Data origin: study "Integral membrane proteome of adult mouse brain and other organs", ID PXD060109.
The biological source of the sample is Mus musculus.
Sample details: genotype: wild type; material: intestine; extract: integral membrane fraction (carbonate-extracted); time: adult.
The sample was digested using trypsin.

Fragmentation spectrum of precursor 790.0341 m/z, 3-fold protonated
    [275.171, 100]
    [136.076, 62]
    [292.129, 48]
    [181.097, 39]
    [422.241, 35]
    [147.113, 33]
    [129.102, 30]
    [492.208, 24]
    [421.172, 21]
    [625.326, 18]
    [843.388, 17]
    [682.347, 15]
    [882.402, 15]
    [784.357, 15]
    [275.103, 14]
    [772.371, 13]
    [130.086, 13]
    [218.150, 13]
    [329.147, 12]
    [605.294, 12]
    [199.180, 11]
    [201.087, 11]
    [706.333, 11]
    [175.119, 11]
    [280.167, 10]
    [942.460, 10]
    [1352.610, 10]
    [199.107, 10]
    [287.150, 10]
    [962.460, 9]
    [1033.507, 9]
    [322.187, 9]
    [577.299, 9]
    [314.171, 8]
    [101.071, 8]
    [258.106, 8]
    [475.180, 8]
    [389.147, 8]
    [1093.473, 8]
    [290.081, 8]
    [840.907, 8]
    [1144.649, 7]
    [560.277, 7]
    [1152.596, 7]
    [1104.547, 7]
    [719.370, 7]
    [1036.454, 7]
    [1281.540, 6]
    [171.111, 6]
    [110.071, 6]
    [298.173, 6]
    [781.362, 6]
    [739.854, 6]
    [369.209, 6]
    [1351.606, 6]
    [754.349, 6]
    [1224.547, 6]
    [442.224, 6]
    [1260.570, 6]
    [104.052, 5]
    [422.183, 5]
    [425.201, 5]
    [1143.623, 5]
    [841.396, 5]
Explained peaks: none made
Ranked matches: unidentified